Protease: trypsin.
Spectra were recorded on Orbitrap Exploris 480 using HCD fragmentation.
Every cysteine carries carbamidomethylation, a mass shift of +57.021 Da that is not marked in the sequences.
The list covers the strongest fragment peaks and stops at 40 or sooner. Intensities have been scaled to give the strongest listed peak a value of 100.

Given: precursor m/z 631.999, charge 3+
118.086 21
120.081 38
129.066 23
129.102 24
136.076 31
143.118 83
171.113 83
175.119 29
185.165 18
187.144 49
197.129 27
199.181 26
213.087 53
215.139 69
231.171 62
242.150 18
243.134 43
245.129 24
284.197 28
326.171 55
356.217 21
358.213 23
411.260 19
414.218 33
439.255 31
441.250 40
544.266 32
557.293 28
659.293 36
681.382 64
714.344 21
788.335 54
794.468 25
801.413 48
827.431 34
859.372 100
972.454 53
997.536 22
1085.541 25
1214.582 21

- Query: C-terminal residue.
  Arginine, i.e. R.

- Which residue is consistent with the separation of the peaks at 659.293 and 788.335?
  The distance between the peaks is 129.042, which fits the residue mass of glutamate (E), 129.043.

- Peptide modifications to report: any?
  Nope.

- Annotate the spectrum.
  175.12 = y1, 544.27 = y4, 659.29 = y5, 788.34 = y6, 859.37 = y7, 972.45 = y8, 1085.54 = y9, 1214.58 = y10, 129.07 = b2, 326.17 = internal PDL, 356.22 = internal IIE, 439.26 = internal PDLI, 681.38 = internal PDLIIE

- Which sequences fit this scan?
  GAPDLIIEILAEDTMHR (very strong)

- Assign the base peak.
  m/z 859.372 is labelled y7, which refers to the last 7 residues (AEDTMHR), charge 1+.